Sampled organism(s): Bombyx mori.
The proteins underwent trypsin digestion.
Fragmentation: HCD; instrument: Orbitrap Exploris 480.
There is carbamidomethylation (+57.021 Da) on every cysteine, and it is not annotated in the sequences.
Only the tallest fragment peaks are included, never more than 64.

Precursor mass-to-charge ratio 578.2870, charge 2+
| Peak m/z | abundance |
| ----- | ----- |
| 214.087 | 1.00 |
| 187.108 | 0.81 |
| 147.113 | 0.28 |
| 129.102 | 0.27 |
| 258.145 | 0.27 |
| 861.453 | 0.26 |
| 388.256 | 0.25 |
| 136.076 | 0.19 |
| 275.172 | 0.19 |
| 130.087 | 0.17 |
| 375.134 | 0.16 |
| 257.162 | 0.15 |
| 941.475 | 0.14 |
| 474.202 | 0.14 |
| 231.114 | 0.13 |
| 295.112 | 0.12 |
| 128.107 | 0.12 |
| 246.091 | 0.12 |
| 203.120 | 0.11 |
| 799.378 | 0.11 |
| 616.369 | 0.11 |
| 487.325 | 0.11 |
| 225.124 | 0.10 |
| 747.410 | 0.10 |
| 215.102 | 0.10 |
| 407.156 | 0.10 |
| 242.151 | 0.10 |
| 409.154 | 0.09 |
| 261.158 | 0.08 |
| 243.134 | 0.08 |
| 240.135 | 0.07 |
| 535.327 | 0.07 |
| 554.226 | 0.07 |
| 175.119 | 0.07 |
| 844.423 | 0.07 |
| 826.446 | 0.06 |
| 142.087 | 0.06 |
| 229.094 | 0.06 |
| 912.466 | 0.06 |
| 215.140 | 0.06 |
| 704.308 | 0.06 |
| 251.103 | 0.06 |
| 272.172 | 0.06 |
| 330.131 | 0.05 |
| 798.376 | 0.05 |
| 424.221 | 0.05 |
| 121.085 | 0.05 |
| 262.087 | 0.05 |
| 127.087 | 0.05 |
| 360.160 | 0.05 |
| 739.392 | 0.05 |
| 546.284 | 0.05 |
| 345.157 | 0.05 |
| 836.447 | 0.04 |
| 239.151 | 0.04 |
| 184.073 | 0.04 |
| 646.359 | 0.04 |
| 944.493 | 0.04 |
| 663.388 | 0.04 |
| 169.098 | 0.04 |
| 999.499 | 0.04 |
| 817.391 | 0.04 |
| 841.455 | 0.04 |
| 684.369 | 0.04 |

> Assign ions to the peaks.
129.102 y1-H2O, 130.087 y1-NH3, 136.076 Y immonium, 147.113 y1, 187.108 a2, 215.102 b2, 257.162 y2-H2O, 258.145 y2-NH3, 275.172 y2, 330.131 b3, 388.256 y3, 407.156 internal DYQ, 535.327 y4, 554.226 internal DYQF, 646.359 y5-NH3, 663.388 y5, 826.446 y6, 941.475 y7

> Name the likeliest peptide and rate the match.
{"DVDYQFLQK": "99%"}

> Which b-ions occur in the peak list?
b2 and b3.

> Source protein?
Choline/carnitine acyltransferase domain-containing protein (A0A8R2C7Q4), residues 33 to 41.

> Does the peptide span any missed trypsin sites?
Count: 0.

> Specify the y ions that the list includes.
y1, y2, y3, y4, y5, y6 and y7.